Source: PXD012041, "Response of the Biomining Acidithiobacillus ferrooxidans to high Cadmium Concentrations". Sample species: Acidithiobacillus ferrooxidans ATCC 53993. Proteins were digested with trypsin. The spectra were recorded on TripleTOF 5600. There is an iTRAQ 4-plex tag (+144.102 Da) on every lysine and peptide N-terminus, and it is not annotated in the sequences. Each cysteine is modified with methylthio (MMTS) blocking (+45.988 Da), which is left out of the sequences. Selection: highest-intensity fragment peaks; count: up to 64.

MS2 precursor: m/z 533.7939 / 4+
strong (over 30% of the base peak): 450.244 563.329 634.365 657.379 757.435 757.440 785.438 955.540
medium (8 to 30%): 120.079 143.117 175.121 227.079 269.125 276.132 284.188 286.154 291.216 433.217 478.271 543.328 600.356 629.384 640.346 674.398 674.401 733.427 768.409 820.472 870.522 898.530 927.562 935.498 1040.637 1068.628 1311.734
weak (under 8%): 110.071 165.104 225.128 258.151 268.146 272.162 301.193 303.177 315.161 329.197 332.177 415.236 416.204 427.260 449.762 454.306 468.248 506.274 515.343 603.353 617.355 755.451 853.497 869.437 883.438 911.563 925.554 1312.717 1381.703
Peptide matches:
1. RLEGGQLGLEDSVALFQR (99%)
Modifications: only the fixed ones
Matched intensity: 71%
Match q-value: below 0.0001
Taxon: Acidithiobacillus ferrooxidans
Neutral mass: 2131.146 Da
Annotation: 175.121 [y1], 303.177 [y2], 450.244 [y3], 563.329 [y4], 634.365 [y5], 733.427 [y6], 820.472 [y7], 935.498 [y8], 468.248 [y8^2+], 543.328 [b3], 600.356 [b4], 657.379 [b5], 329.197 [b5^2+], 785.438 [b6], 898.530 [b7], 449.762 [b7^2+], 955.540 [b8], 478.271 [b8^2+], 1068.628 [b9], 1312.717 [b11], 286.154 [y2-17], 433.217 [y3-17], 640.346 [b5-17], 768.409 [b6-17], 1381.703 [b12-18], 515.343 [a3], 629.384 [a5], 757.440 [a6], 870.522 [a7], 1040.637 [a9], 276.132 [int(FQ)], 120.079 [Imm-F]